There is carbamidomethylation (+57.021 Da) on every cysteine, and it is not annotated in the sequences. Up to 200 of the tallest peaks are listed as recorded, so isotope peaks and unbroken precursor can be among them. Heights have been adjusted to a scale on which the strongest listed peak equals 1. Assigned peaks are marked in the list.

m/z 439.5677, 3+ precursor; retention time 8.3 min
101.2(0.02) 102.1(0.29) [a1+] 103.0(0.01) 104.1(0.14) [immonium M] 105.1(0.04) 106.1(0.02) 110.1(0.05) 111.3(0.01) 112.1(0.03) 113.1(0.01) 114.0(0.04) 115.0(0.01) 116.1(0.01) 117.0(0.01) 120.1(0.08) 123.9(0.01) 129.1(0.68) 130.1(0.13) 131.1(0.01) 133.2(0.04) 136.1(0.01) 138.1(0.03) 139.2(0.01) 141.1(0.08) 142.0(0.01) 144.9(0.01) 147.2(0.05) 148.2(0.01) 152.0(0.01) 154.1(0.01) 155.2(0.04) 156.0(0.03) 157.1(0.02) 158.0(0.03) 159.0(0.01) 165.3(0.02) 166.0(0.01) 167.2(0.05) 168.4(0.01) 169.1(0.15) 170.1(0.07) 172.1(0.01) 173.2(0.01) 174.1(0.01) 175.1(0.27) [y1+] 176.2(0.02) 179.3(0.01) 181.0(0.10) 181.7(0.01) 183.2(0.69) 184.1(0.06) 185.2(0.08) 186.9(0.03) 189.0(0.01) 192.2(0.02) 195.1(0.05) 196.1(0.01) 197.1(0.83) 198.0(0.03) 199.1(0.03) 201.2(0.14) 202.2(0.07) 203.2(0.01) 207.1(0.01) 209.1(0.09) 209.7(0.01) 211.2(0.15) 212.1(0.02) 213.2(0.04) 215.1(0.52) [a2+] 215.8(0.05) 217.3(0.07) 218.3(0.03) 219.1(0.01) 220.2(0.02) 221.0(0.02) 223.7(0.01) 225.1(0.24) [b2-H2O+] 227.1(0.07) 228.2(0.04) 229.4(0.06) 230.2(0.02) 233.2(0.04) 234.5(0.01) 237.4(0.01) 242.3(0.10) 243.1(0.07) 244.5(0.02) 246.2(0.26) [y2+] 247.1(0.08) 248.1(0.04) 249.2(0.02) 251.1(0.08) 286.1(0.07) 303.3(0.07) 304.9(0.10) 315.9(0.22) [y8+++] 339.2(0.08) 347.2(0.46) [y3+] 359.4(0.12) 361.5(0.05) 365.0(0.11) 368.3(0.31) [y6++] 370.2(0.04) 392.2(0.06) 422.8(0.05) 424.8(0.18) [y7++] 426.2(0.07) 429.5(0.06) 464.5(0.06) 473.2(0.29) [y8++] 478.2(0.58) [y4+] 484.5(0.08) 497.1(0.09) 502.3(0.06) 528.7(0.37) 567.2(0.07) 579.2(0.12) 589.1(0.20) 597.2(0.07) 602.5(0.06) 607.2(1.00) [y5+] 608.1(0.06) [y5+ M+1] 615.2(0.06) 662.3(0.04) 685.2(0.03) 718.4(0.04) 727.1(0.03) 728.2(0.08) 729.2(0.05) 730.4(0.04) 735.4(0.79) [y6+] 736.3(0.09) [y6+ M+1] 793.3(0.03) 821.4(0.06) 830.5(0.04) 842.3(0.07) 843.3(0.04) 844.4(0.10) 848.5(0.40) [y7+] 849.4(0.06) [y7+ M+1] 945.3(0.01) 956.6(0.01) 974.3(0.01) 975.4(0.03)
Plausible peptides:
#1 ELEPLKEMTAR - 99%
Modified residues: none
Mass error: +0.5 ppm
Matched intensity: 43%
Precursor neutral mass: 1315.681 Da
Residues the ladder does not order: E1-E3

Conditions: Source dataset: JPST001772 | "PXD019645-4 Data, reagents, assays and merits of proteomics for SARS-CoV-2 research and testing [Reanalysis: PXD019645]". Spectral libraries for DIA and PRM assays of viral proteins were also generated. The digesting enzyme was trypsin. Tandem mass spectra were obtained on Orbitrap Fusion Lumos. Expect fragment mass errors of up to 0.5 m/z.